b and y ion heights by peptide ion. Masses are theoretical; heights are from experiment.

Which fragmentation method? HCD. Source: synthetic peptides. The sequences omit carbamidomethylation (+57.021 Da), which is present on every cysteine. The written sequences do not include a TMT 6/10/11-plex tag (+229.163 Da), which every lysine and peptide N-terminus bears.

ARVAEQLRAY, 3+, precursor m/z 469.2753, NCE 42
182.081 -- 440 y1
229.158 -- 480 b2^2+
253.118 -- 160 y2
301.207 -- 400 b1
314.211 -- 80 b4^2+
378.732 -- 560 b5^2+
409.219 -- 160 y3
442.761 -- 1000 b6^2+
499.303 -- 390 b7^2+
522.303 -- 240 y4
650.362 -- 320 y5
756.457 -- 110 b5
779.405 -- 320 y6
850.442 -- 280 y7
884.515 -- 110 b6
949.510 -- 110 y8

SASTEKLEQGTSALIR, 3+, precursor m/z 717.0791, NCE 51
175.119 -- 1000 y1
288.203 -- 110 y2
317.202 -- 490 b1
388.239 -- 320 b2
401.287 -- 60 y3
472.324 -- 70 y4
475.271 -- 290 b3
531.813 -- 360 b6^2+
544.309 -- 20 y10^2+
559.356 -- 70 y5
576.319 -- 190 b4
588.355 -- 140 b7^2+
652.877 -- 120 b8^2+
660.404 -- 20 y6
705.362 -- 320 b5
716.906 -- 50 b9^2+
717.425 -- 120 y7
745.417 -- 80 b10^2+
845.484 -- 100 y8
974.527 -- 60 y9
1087.611 -- 50 y10

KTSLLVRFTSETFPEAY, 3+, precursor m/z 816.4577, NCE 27
182.081 -- 110 y1
253.118 -- 120 y2
388.258 -- 10 b3^2+
444.800 -- 10 b4^2+
479.214 -- 410 y4
501.342 -- 10 b5^2+
550.876 -- 10 b6^2+
626.282 -- 30 y5
752.984 -- 20 b9^2+
796.500 -- 10 b10^2+
861.022 -- 80 b11^2+
911.546 -- 310 b12^2+
985.080 -- 1000 b13^2+
1098.127 -- 210 b15^2+
1133.646 -- 100 b16^2+

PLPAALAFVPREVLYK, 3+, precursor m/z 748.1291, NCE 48
327.223 -- 170 b1
376.276 -- 770 y1
440.307 -- 1000 b2
537.360 -- 50 b3
539.339 -- 550 y2
567.348 -- 130 y7^2+
608.397 -- 450 b4
616.882 -- 40 y8^2+
652.423 -- 350 y3
679.434 -- 990 b5
746.448 -- 40 b12^2+
751.492 -- 120 y4
782.477 -- 40 y11^2+
792.518 -- 380 b6
863.555 -- 450 b7
880.534 -- 110 y5
902.040 -- 120 y14^2+
1010.624 -- 100 b8
1109.692 -- 50 b9
1133.688 -- 120 y7
1450.862 -- 50 y10

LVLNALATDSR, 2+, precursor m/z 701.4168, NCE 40
175.119 -- 160 y1
262.151 -- 1000 y2
343.254 -- 380 b1
377.178 -- 20 y3
442.323 -- 250 b2
478.226 -- 20 y4
549.263 -- 20 y5
555.407 -- 100 b3
662.347 -- 20 y6
669.450 -- 160 b4
733.384 -- 30 y7
740.487 -- 160 b5
847.427 -- 40 y8
853.571 -- 50 b6
924.608 -- 20 b7
960.511 -- 50 y9
1059.579 -- 50 y10
1140.683 -- 20 b9